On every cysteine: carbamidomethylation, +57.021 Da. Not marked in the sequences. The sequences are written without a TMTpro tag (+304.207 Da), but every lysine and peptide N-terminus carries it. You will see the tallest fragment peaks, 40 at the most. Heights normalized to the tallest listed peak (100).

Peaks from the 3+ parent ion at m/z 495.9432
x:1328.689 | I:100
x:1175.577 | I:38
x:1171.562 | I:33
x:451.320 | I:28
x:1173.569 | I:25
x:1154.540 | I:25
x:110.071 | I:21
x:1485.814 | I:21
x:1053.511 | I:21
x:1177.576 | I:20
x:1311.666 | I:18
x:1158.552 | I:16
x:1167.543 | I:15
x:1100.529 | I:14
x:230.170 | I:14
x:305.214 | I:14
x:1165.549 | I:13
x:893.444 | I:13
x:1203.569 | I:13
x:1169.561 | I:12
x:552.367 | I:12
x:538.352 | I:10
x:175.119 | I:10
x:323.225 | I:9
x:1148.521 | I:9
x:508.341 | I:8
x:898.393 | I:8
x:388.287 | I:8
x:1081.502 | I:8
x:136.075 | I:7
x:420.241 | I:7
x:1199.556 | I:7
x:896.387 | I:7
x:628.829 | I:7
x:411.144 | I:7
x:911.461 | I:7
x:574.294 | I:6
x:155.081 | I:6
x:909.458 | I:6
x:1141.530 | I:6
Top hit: DREGGESK
Chance of being right: 0.90
Monoisotopic mass: 1484.8080 Da | Mass error: -0.2 ppm | Matched intensity: 15% | Backbone bonds with an ion: 3 of 7 | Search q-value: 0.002 | Neutral mass: 1484.808 Da
Peaks accounted for: 451.320 [y1]; 1485.814 [p]; 305.214 [tag ion]; 893.444 [y6-NH3]; 538.352 [y2]; 420.241 [b1]

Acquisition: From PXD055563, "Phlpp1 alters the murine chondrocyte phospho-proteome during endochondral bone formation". The sample was obtained from Mus musculus. Sample conditions: material: chondrocytes; extract: total protein (unenriched); fraction: 05. Digested with trypsin. Spectrometer: Orbitrap Fusion Lumos.